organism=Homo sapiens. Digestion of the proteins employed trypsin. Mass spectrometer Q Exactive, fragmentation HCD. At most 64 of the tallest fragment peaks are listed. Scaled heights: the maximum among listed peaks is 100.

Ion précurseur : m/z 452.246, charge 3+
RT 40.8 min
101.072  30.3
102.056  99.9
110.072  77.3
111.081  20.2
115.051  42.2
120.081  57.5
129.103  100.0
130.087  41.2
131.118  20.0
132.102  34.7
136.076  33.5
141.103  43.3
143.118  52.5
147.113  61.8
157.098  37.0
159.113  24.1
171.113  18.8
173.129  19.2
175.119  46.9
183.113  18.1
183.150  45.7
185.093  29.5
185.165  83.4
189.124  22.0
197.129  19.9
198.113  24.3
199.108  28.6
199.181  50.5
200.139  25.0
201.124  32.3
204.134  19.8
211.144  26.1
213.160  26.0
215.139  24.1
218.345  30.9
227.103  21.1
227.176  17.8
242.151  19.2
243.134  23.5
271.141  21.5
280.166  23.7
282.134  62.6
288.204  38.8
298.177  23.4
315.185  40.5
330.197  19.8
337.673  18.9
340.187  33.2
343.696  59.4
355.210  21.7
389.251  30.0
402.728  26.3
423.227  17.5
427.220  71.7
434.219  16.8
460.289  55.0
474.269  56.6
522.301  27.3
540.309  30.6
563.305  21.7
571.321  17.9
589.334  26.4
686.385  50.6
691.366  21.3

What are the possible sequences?
SPLELEPEAK(+114.04)K 0.99

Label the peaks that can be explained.
imm. E = 102.056 | y1-H2O = 129.103 | y1-NH3 = 130.087 | y1 = 147.113 | a2 = 157.098 | b2 = 185.093 | b3-H2O = 280.166 | b3 = 298.177 | int(PLE) = 340.187 | y5^2 = 343.696 | y2 = 389.251 | b4 = 427.220 | y3 = 460.289 | b5 = 540.309 | y4-H2O = 571.321 | y4 = 589.334 | y5 = 686.385